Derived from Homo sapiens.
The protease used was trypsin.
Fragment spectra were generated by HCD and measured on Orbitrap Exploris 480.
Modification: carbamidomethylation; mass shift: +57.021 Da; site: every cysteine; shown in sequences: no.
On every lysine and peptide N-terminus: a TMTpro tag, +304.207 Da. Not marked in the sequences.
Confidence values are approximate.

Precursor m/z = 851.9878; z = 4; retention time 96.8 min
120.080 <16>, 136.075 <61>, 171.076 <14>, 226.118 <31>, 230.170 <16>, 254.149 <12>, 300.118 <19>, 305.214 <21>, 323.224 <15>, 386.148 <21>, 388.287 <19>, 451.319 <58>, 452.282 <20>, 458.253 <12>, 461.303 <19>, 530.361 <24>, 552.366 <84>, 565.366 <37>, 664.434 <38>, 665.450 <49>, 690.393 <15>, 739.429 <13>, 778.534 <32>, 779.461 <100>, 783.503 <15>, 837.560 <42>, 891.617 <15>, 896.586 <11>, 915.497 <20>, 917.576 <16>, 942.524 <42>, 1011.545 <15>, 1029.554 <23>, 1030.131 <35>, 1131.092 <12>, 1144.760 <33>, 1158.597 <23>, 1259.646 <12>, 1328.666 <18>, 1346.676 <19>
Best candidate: FIVDYSETSPQCPKPGVILLTK
Reliability: 0.99
Modified residues: only the fixed ones
Chemical formula: C138[13C]21H257N29[15N]6O43S
Monoisotopic mass: 3403.9247 Da
Mass error: -0.8 ppm
Intensity explained: 88%
Organism: Homo sapiens
What each peak is:
120.080 <16> imm F, 136.075 <61> imm Y, 171.076 <14> ?, 226.118 <31> internal-PQ, 230.170 <16> ?, 254.149 <12> internal-PGV, 300.118 <19> ?, 305.214 <21> tag ion, 323.224 <15> ?, 386.148 <21> internal-PQC, 388.287 <19> ?, 451.319 <58> y1+, 452.282 <20> b1+, 458.253 <12> ?, 461.303 <19> ?, 530.361 <24> internal-PK, 552.366 <84> y2+, 565.366 <37> b2+, 664.434 <38> b3+, 665.450 <49> y3+, 690.393 <15> internal-CPK, 739.429 <13> ?, 778.534 <32> y4+, 779.461 <100> b4+, 783.503 <15> internal-PKPGV, 837.560 <42> y10++, 891.617 <15> y5+, 896.586 <11> internal-PKPGVI, 915.497 <20> internal-PQCPK, 917.576 <16> y11++, 942.524 <42> b5+, 1011.545 <15> b6-H2O+, 1029.554 <23> b6+, 1030.131 <35> y13++, 1131.092 <12> b14++, 1144.760 <33> y8+, 1158.597 <23> b7+, 1259.646 <12> b8+, 1328.666 <18> b9-H2O+, 1346.676 <19> b9+